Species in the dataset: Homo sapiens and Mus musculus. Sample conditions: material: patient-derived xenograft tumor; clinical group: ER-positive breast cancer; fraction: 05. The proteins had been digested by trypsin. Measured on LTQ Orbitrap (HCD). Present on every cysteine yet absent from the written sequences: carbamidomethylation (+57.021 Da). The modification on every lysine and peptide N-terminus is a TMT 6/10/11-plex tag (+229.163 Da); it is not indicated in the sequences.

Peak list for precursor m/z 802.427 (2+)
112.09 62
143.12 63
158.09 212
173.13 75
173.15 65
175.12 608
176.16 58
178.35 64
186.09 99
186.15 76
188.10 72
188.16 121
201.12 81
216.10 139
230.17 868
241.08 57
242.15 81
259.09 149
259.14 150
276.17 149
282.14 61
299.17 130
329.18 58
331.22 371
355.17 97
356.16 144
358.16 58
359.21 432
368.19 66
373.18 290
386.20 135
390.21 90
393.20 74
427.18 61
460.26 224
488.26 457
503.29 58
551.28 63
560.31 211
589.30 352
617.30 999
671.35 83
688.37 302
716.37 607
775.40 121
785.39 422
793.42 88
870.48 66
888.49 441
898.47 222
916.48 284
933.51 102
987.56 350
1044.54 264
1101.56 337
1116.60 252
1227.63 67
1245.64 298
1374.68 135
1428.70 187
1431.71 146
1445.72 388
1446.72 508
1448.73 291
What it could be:
#1 EEEVSLQGINTR (near certain)
Modified residues: only the fixed ones | Elemental formula: C64[13C]4H115N18[15N]O25 | Share of listed intensity explained: 79% | Bonds covered: 10 of 11 | Observed mass: 1602.839 Da | Order not shown by the fragments: S5-L6
Assignments: 617.30 = b3, 230.17 = intact tag, 175.12 = y1, 716.37 = b4, 488.26 = b2, 888.49 = y8, 359.21 = b1, 785.39 = b5-18, 331.22 = a1, 589.30 = a3, 987.56 = y9, 1101.56 = b8, 688.37 = y6, 1245.64 = y11, 373.18 = y3-17, 916.48 = b6, 1044.54 = b7, 1116.60 = y10, 460.26 = a2, 898.47 = b6-18, 158.09 = y1-17, 560.31 = y5, 259.14 = y2-17, 276.17 = y2, 259.09 = internal EE, 216.10 = internal NT, 386.20 = internal SLQG, 299.17 = internal LQG, 186.09 = internal QG, 390.21 = y3, 793.42 = parent-18(2+), 671.35 = y6-17, 201.12 = internal SL, 242.15 = internal LQ, 173.13 = internal SL-28, 188.10 = internal NT-28, 1227.63 = y11-18, 870.48 = y8-18, 112.09 = imm R-17, 358.16 = internal EEV, 329.18 = internal SLQ, 503.29 = y4, 241.08 = internal EE-18